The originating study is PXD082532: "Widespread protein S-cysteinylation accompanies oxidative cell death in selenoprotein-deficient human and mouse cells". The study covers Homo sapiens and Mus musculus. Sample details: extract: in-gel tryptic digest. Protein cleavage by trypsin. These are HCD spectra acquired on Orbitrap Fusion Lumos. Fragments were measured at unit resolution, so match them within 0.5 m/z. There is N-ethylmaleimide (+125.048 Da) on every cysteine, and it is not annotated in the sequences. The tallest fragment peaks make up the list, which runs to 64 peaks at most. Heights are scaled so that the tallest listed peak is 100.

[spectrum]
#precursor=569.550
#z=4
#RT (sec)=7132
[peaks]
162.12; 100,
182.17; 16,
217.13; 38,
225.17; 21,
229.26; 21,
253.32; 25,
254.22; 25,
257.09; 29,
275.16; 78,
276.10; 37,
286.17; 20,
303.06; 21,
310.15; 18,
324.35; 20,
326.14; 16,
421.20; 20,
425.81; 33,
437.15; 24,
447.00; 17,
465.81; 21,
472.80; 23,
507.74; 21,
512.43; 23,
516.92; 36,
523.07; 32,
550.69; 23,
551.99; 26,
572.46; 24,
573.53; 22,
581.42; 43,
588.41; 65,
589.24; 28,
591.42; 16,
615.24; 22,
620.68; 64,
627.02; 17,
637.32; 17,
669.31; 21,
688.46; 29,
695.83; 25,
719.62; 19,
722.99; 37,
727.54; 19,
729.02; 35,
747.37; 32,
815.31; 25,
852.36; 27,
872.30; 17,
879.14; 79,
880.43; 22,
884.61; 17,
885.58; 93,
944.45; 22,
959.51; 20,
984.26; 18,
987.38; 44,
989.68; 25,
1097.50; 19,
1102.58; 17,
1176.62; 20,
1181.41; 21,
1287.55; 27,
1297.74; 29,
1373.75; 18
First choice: (+42.01)-FLSESLMWHISSQVAELKK
Posterior probability: 60%
Competing matches: none close
Observed mass: 2274.171 Da
Annotated peaks:
- a1, 162.12
- y2, 275.16
- b2, 303.06
- b7 2+, 425.81
- y10 2+, 551.99
- y5, 588.41
- y5 isotope, 589.24
- y11 2+, 620.68
- y7, 815.31
- y15 2+, 879.14
- y8-H2O, 884.61
- b16 2+, 944.45
- y17 2+, 987.38
- y9, 989.68
- y10, 1102.58
- b11, 1373.75